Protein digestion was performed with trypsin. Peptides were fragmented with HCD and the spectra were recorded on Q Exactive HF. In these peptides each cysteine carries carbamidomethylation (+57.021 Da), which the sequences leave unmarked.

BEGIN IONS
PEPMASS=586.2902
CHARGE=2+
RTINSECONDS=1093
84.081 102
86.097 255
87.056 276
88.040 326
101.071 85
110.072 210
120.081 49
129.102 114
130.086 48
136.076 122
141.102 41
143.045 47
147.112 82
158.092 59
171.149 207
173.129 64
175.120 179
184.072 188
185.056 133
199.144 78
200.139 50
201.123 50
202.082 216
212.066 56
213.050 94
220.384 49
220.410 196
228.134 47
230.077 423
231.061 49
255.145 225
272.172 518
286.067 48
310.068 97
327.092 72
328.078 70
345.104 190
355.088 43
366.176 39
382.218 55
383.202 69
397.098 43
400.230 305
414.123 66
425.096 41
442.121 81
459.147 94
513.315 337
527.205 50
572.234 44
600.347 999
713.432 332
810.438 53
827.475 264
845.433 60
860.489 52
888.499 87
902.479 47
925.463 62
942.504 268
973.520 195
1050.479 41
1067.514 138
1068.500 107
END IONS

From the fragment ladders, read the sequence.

The precursor sits at m/z 586.2902 with charge 2+, so the neutral mass is 1170.566 Da.

Series: y; read from: C-terminus; start: water plus a proton (19.018):
y1 175.120: +156.102 = R
y2 272.172: +97.052 = P
y3 400.230: +128.058 = Q
y4 513.315: +113.085 = L/I
y5 600.347: +87.032 = S
y6 713.432: +113.085 = L/I
y7 827.475: +114.043 = N
y8 942.504: +115.029 = D
Beyond the last y ion, up to the whole peptide (MH+): 229.07 = a gap consistent with D + N

b series | from N-terminus | start H+ (1.007):
b2 230.077: +229.070 = a gap consistent with D + N
b3 345.104: +115.027 = D
b4 459.147: +114.043 = N
b5 572.234: +113.087 = L/I

So far the sequence reads {229.070}DNLSLQPR, with masses in place of the unread parts. Read L as L or I.

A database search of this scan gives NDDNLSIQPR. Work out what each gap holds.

ND accounts for the 229.070 gap (calc. 229.070).
Whole peptide: calculated 1170.563 Da, measured 1170.566.

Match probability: 99%
Ions assigned: 86.097 Imm-L/I, 87.056 a1, 88.040 Imm-D, 101.071 Imm-Q, 158.092 y1-NH3, 173.129 int LS-CO, 175.120 y1, 200.139 int NL-CO, 201.123 int LS, 202.082 a2, 212.066 b2-H2O, 213.050 b2-NH3, 228.134 int NL, 230.077 b2, 231.061 int DD, 255.145 y2-NH3, 272.172 y2, 327.092 b3-H2O, 328.078 b3-NH3, 345.104 b3, 382.218 y3-H2O, 383.202 y3-NH3, 400.230 y3, 442.121 b4-NH3, 459.147 b4, 513.315 y4, 572.234 b5, 600.347 y5, 713.432 y6, 827.475 y7, 942.504 y8